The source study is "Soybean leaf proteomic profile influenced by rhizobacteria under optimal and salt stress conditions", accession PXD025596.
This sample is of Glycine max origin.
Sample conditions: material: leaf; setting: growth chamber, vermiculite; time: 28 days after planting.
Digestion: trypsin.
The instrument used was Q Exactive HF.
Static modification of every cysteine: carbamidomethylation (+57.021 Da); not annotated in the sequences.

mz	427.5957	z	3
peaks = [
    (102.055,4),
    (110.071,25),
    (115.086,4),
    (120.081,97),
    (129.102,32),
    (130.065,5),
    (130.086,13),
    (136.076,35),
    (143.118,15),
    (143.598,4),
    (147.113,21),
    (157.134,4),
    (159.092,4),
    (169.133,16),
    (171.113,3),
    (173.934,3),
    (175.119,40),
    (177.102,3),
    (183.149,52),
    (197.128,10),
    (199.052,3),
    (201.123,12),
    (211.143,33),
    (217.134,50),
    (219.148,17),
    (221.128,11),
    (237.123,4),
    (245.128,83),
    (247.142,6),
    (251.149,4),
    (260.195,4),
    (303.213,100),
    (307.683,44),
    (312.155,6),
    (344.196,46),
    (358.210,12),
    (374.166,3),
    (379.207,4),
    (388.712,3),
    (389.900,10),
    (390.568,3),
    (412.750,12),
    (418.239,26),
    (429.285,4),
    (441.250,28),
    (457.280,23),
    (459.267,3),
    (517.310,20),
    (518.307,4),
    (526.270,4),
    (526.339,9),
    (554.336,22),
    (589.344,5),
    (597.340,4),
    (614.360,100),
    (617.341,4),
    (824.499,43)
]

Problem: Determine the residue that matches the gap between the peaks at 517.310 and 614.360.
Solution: The match is proline (P): gap 97.050, residue mass 97.053.

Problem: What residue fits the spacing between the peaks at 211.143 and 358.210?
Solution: The gap equals 147.067 and corresponds to phenylalanine (F), which has a residue mass of 147.068.

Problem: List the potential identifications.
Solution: LPFVPLPVDKR, probability 99%

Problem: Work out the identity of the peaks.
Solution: imm. F 120.081, y2-NH3 2+ 143.598, internal VP-CO 169.133, y1 175.119, a2 183.149, internal VP 197.128, b2 211.143, internal PF-CO 217.134, internal FV-CO 219.148, internal PF 245.128, internal FV 247.142, y2 303.213, y5 2+ 307.683, internal PVD 312.155, internal PFV 344.196, b3 358.210, y10 3+ 389.900, y7 2+ 412.750, y3 418.239, a4 429.285, internal PFVP 441.250, b4 457.280, y4 517.310, a5 526.339, b5 554.336, y5-NH3 597.340, y5 614.360, y7 824.499